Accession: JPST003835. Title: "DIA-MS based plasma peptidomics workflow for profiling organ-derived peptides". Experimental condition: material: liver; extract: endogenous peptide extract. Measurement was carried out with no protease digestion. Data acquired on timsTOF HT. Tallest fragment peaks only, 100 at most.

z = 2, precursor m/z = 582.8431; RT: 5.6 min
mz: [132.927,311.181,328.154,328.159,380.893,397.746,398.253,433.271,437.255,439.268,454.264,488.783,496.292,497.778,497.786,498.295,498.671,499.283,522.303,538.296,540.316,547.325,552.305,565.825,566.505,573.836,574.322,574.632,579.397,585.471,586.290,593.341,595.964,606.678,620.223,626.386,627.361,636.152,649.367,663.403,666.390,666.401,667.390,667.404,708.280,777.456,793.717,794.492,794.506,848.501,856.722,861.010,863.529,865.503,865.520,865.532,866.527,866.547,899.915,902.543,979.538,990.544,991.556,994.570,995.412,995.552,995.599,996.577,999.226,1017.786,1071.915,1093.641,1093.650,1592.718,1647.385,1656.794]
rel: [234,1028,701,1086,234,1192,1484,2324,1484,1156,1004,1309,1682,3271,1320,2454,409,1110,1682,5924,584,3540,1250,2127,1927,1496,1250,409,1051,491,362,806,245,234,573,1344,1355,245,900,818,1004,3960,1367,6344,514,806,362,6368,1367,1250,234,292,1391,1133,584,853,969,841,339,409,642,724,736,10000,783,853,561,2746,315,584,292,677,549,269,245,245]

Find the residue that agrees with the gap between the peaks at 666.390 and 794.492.
The match is lysine (K): gap 128.102, residue mass 128.095.

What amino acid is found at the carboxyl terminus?
Arginine, R.

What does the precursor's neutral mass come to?
M = (m/z − 1.00728) × 2 = 1163.672 Da.

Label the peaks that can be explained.
397.75 [y6++], 433.27 [y7++], 437.26 [y3], 488.78 [y8-H2O++], 497.79 [y8++], 499.28 [b5], 538.30 [y4], 547.33 [y9++], 573.84 [parent-H2O++], 574.32 [parent-NH3++], 649.37 [y5-NH3], 666.39 [y5], 777.46 [y6-NH3], 794.49 [y6], 848.50 [y7-NH3], 865.52 [y7], 990.54 [b9], 991.56 [b9 iso1], 994.57 [y8], 1093.64 [y9]

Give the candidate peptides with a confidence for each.
AVEAKKTYVR 0.99

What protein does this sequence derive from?
Elongation factor Tu, mitochondrial (Tufm, Q8BFR5), residues 44 to 53.

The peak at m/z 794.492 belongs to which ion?
m/z 794.492 is identified as y6, representing the last 6 residues (KKTYVR), charge 1+.